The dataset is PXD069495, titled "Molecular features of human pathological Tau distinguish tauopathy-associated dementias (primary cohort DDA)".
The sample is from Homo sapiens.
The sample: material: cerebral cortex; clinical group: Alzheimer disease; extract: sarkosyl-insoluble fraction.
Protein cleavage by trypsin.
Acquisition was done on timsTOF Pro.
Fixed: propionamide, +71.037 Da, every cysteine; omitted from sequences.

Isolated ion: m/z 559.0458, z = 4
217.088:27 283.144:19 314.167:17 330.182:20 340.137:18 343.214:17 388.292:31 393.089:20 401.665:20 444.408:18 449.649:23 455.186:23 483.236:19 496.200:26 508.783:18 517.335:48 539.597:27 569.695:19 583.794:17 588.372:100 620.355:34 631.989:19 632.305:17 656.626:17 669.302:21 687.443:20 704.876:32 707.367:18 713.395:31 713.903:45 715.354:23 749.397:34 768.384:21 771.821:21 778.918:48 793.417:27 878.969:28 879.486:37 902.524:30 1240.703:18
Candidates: {"FLSESLMWHISSQVAELKK": "99%"}
Formula: C102H161N25O29S
Theoretical neutral mass: 2232.1613 Da
Backbone bonds with an ion: 9 of 18
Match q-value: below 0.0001
Residues whose order the peaks leave open: F1-E4, S5-L6, H9-S11, S12-Q13, L17-K19
Fragment annotation: 588.372 = y5, 517.335 = y4, 778.918 = y13++, 620.355 = y11++, 704.876 = y12-NH3++, 388.292 = y3, 713.395 = y12++, 902.524 = y8, 878.969 = y15++, 455.186 = internal-MWH, 687.443 = y6, 330.182 = b3-H2O